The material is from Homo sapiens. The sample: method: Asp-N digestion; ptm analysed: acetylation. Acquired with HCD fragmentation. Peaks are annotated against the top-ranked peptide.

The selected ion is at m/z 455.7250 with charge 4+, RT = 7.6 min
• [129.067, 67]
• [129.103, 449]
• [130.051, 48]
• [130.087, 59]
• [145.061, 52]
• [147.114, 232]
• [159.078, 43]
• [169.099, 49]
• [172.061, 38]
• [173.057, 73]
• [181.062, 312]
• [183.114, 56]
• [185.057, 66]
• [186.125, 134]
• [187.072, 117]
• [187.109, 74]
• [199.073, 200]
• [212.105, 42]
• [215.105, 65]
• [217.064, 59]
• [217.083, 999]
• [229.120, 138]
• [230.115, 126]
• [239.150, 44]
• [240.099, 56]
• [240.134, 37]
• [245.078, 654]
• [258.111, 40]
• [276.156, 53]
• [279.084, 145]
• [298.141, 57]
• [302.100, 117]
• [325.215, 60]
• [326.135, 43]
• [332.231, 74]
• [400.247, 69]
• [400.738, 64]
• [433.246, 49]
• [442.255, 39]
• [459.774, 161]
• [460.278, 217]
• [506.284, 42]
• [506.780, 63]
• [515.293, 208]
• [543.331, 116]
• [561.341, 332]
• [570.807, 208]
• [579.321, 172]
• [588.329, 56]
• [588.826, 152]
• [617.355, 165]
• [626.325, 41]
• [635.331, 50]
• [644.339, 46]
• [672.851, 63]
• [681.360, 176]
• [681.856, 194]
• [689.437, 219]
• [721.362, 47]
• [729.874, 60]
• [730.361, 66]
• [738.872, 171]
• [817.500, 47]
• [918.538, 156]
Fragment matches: 129.10 (y1-H2O), 130.09 (y1-NH3), 145.06 (int. DG-CO), 147.11 (y1), 159.08 (int. GE-CO), 173.06 (int. DG), 186.13 (int. GK), 187.07 (int. GE), 187.11 (int. VD-CO), 212.11 (int. QT-H2O), 215.11 (int. VD), 217.08 (a2), 229.12 (int. EV), 230.12 (int. QT), 240.10 (int. EQ-H2O), 245.08 (b2), 258.11 (int. EQ), 302.10 (int. DGE), 326.14 (b3-H2O), 332.23 (y3), 400.25 (y7-H2O++), 400.74 (y7-NH3++), 459.77 (y8++), 515.29 (y9-NH3++), 543.33 (y5-H2O), 561.34 (y5), 579.32 (y10-H2O++), 588.33 (y10++), 644.34 (y11-NH3++), 672.85 (y12-NH3++), 681.36 (y12++), 681.86 (y12++ isotope), 689.44 (y6), 729.87 (y13-H2O++), 730.36 (y13-NH3++), 738.87 (y13++), 817.50 (y7), 918.54 (y8)
Call: DEVDGEEQTQKTQGKK, almost certain
Modified residues: none
Calculated mass: 1818.8595 Da
Precursor mass error: +6.2 ppm
Backbone bonds with an ion: 10 of 15
From protein: Craniofacial development protein 1 (CFDP1, Q9UEE9)
Location: 37-52
Order not shown by the fragments: D1-E2, G5-E6, E7-Q8, T12-Q13, G14-K15